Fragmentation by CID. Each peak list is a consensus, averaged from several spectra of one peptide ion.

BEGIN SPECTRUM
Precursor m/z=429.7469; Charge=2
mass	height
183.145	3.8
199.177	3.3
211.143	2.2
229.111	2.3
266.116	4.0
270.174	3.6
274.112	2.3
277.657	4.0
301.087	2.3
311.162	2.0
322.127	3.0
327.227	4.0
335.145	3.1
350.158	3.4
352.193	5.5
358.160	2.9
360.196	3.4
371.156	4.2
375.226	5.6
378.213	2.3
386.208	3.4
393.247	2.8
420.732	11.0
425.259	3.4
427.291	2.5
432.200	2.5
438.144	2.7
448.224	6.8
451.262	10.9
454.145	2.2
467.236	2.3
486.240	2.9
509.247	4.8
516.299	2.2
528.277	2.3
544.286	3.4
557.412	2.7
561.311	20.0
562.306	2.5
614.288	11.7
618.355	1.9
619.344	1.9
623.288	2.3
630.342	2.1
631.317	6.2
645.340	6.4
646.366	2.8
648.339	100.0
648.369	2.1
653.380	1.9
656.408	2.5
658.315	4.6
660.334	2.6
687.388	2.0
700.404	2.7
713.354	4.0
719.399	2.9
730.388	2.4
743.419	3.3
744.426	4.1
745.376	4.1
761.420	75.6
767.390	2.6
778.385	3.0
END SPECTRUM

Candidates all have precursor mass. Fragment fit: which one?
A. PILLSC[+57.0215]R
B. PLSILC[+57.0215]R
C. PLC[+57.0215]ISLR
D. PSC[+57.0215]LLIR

(B)
Matches among the b and y ions: 4 for A, 6 for B, 4 for C and 1 for D.

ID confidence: secure, 99%
Labelled peaks: 648.339 y5, 761.420 y6, 561.311 y4, 420.732 parent-H2O++, 448.224 y3, 631.317 y5-NH3, 183.145 a2, 270.174 a3, 544.286 y4-NH3, 743.419 y6-H2O, 335.145 y2, 393.247 b4-H2O, 562.306 y4 M+1, 427.291 int. LSIL, 211.143 b2, 630.342 y5-H2O